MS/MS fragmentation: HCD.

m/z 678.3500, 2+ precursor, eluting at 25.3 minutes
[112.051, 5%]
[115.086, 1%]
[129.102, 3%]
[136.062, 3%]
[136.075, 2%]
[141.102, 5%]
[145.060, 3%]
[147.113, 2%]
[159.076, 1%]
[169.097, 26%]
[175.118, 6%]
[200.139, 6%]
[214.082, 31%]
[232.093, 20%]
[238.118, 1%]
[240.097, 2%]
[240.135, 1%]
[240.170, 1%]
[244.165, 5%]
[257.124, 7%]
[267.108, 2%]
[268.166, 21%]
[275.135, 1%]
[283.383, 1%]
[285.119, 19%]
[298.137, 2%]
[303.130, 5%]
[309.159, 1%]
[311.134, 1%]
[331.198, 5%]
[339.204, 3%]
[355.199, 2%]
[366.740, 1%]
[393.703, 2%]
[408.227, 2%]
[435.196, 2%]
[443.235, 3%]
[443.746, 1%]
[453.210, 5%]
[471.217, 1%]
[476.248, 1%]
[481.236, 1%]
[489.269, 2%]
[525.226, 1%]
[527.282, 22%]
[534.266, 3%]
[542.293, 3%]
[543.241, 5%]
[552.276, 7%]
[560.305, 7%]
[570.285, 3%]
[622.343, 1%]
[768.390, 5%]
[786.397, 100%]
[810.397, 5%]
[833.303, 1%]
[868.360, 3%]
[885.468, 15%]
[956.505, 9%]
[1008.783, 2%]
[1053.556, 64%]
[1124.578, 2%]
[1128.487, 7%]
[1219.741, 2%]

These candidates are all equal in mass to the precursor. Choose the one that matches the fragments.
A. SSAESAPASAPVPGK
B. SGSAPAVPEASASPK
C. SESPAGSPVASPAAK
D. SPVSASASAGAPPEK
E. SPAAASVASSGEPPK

B

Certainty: 90%
Annotated peaks:
mz,ion
147.113,y1
244.165,y2
331.198,y3
489.269,y5
560.305,y6
786.397,y8
393.703,y8 2+
885.468,y9
443.235,y9 2+
956.505,y10
1053.556,y11
527.282,y11 2+
145.060,b2
232.093,b3
303.130,b4
471.217,b6
570.285,b7
129.102,y1-H2O
542.293,y6-H2O
768.390,y8-H2O
214.082,b3-H2O
285.119,b4-H2O
453.210,b6-H2O
552.276,b7-H2O
275.135,a4
141.102,internal AP-CO
159.076,internal SA
169.097,internal AP
240.135,internal APA
268.166,internal PAV
298.137,internal PEA
339.204,internal APAV
543.241,internal PEASAS